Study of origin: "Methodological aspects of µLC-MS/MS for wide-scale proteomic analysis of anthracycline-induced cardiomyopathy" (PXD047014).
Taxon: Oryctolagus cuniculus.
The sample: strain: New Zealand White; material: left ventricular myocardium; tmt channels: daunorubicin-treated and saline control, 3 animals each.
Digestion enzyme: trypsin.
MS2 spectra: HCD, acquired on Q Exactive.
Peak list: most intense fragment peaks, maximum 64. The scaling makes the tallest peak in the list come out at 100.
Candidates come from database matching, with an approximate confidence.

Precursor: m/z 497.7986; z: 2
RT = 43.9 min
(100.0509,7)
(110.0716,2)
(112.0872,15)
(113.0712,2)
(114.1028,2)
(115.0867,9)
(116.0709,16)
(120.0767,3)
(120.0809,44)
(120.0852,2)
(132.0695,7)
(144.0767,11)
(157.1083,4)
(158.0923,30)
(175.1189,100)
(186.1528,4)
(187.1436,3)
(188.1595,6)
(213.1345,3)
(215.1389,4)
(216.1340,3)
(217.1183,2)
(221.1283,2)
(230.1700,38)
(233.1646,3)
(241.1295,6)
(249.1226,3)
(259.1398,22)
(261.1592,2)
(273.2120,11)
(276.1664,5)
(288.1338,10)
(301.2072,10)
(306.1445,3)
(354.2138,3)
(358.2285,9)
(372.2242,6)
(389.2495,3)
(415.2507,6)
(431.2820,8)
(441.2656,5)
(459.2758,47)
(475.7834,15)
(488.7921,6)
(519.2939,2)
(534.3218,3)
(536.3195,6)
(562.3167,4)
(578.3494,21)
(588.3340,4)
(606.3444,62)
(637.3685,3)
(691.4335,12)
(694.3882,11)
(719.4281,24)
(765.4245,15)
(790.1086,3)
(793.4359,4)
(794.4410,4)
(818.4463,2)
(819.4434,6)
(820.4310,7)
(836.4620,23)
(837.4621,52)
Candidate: (tmt)-AGTFLTR - firm
Molecular formula: C42[13C]4H76N11[15N]O12
Protein match: Laminin subunit alpha-2 (LAMA2, G1SX80)
Precursor neutral mass: 993.583 Da
Order taken from the database: none
What each peak is:
ion	m/z
immonium R-NH3	112.0872
immonium F	120.0809
y1-H2O	157.1083
y1-NH3	158.0923
y1	175.1189
internal LT-CO	187.1436
internal LT	215.1389
internal TF-CO	221.1283
cleaved tag	230.1700
internal FL-CO	233.1646
internal TF	249.1226
y2-NH3	259.1398
internal FL	261.1592
a1	273.2120
y2	276.1664
internal GTF-H2O	288.1338
b1	301.2072
internal GTF	306.1445
b2	358.2285
y3-NH3	372.2242
y3	389.2495
a3	431.2820
b3-H2O	441.2656
b3	459.2758
precursor-H2O++	488.7921
y4-NH3	519.2939
y4	536.3195
a4	578.3494
b4-H2O	588.3340
b4	606.3444
y5	637.3685
a5	691.4335
y6	694.3882
b5	719.4281